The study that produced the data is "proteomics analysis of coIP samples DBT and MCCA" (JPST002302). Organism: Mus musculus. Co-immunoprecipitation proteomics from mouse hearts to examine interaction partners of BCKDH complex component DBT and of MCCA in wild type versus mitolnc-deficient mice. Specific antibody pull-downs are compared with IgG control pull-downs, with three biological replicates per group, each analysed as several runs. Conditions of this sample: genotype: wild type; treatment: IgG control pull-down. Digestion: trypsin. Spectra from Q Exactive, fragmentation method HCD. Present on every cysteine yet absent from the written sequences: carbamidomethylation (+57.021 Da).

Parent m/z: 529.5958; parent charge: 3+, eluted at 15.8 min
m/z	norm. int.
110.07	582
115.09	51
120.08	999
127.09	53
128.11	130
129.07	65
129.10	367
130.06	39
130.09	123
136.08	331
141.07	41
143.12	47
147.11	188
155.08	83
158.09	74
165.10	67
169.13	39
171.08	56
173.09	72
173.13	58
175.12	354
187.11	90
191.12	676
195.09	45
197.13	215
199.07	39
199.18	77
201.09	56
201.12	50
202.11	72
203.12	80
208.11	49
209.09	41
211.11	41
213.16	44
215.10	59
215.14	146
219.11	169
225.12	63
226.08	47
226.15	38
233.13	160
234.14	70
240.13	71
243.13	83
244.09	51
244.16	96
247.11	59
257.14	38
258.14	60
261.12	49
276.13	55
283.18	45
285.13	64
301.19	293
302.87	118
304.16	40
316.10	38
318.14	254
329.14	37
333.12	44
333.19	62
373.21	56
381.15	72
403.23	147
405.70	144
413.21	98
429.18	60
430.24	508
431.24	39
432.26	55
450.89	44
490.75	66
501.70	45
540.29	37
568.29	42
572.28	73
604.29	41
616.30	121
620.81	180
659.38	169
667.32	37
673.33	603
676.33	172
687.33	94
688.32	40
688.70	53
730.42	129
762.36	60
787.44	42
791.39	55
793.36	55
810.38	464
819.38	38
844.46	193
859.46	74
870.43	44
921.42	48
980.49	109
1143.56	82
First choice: AFQPYGLHGGEPGTR
Posterior probability: 99%
Theoretical neutral mass: 1585.7637 Da | Mass error: +1.2 ppm | Protein's organism: Mus musculus | Observed mass: 1585.766 Da | Residues the ladder does not order: A1-F2, G6-L7, G10-E11, G13-T14
Peak annotations: 175.12 y1 | 333.19 y3 | 430.24 y4 | 616.30 y6 | 673.33 y7 | 810.38 y8 | 405.70 y8++ | 980.49 y10 | 490.75 y10++ | 1143.56 y11 | 572.28 y11++ | 620.81 y12++ | 219.11 b2 | 158.09 y1-NH3 | 413.21 y4-NH3 | 793.36 y8-NH3 | 676.33 y13-NH3++ | 191.12 a2 | 127.09 int(PG-CO) | 155.08 int(PG) | 195.09 int(HG) | 226.08 int(GGE-H2O) | 233.13 int(PY-CO) | 244.09 int(GGE) | 261.12 int(PY) | 276.13 int(FQ) | 318.14 int(PYG) | 381.15 int(HGGE) | 568.29 int(PYGLH) | 110.07 imm. H | 120.08 imm. F | 136.08 imm. Y